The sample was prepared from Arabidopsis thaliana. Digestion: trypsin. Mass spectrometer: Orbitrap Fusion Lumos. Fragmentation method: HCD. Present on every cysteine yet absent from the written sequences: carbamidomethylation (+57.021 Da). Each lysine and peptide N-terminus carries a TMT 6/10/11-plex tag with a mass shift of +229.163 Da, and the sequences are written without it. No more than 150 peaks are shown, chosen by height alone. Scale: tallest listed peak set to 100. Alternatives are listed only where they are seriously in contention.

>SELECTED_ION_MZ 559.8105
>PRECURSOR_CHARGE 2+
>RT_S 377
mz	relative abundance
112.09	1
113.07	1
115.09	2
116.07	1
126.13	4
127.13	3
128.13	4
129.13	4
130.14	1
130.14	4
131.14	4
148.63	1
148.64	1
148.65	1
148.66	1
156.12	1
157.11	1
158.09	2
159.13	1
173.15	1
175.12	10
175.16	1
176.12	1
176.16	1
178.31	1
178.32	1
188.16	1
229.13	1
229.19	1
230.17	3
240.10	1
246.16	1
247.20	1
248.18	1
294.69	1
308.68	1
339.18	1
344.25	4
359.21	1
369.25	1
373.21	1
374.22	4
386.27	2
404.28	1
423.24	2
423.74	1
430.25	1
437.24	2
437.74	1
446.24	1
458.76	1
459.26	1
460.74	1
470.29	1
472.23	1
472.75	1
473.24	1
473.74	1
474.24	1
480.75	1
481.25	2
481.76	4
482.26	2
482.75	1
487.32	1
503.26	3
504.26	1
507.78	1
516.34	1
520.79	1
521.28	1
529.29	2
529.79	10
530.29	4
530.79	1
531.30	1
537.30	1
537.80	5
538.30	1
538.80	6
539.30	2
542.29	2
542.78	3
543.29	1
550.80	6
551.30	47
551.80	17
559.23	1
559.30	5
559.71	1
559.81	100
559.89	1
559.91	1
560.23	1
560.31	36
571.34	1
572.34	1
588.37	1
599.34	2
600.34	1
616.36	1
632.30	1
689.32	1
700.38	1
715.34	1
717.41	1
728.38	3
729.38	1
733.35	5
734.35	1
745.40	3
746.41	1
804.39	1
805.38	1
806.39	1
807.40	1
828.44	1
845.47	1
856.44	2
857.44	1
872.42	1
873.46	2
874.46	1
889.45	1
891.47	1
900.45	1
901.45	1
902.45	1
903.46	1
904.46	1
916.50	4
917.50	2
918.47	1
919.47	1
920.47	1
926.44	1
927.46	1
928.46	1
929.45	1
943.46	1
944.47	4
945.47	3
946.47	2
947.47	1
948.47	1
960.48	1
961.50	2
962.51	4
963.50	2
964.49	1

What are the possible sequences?
RTEEQAR (prob. 99%)

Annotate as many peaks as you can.
112.09 → R-NH3 immonium
126.13 → tag reporter
127.13 → tag reporter
128.13 → tag reporter
129.13 → tag reporter
130.14 → tag reporter
130.14 → tag reporter
131.14 → tag reporter
157.11 → y1-H2O
158.09 → y1-NH3
175.12 → y1
176.12 → y1 M+1
229.13 → y2-NH3
230.17 → tag ion
246.16 → y2
373.21 → b4^2+
374.22 → y3
386.27 → b1
437.24 → b5^2+
437.74 → b5^2+ M+1
470.29 → b2-NH3
472.75 → b6^2+
487.32 → b2
503.26 → y4
504.26 → y4 M+1
550.80 → precursor-H2O^2+
551.30 → precursor-NH3^2+
551.80 → precursor-NH3^2+ M+1
559.81 → precursor^2+
588.37 → a3
599.34 → b3-NH3
600.34 → b3-NH3 M+1
616.36 → b3
632.30 → y5
715.34 → y6-H2O
717.41 → a4
728.38 → b4-NH3
729.38 → b4-NH3 M+1
733.35 → y6
734.35 → y6 M+1
745.40 → b4
746.41 → b4 M+1
845.47 → a5
856.44 → b5-NH3
857.44 → b5-NH3 M+1
873.46 → b5
874.46 → b5 M+1

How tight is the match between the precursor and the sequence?
The deviation from the calculated m/z of 559.8094 is +1.9 ppm.

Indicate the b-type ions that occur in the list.
b1, b2, b3, b4, b5 and b6.

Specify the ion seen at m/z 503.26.
The ion y4 accounts for m/z 503.26: the last 4 residues (EQAR), charge 1+.

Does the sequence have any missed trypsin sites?
Missed sites: 1, after R1.